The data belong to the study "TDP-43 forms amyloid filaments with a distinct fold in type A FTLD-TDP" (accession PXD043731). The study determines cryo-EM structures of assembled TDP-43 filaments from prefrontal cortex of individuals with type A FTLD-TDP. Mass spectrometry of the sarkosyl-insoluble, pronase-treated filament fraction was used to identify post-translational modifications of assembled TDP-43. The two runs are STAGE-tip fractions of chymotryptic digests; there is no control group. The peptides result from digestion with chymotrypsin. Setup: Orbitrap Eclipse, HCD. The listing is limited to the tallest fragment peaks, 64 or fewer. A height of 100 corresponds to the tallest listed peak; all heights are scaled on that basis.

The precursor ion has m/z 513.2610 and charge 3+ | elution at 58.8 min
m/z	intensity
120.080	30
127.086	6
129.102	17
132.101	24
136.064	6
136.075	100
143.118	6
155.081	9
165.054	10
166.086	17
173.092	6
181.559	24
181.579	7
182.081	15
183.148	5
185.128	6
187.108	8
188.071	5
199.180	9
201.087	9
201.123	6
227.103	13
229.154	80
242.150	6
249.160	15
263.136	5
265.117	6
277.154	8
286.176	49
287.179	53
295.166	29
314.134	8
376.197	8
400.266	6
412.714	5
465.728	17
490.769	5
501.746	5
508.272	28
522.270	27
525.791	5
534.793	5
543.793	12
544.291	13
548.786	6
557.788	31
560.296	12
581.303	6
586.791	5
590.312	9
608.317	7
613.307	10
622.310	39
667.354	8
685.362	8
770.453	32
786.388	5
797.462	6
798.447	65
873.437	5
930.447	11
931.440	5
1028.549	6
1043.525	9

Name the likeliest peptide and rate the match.
RKM[Oxidation]GAPESGLAEYL (confidence 99%)

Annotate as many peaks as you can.
  132.101 y1
  136.075 imm(Y)
  242.150 int(GLA)
  277.154 y2-H2O
  295.166 y2
  314.134 int(PES)
  465.728 b9²⁺
  522.270 b10²⁺
  548.786 b11-H2O²⁺
  557.788 b11²⁺
  560.296 b5
  613.307 b12-H2O²⁺
  622.310 b12²⁺
  786.388 b7
  930.447 b9
  1043.525 b10

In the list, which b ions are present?
b5, b7, b9, b10, b11 and b12.

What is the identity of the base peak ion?
That peak, m/z 136.075, is imm(Y): the immonium ion of tyrosine.

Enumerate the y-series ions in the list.
y1 and y2.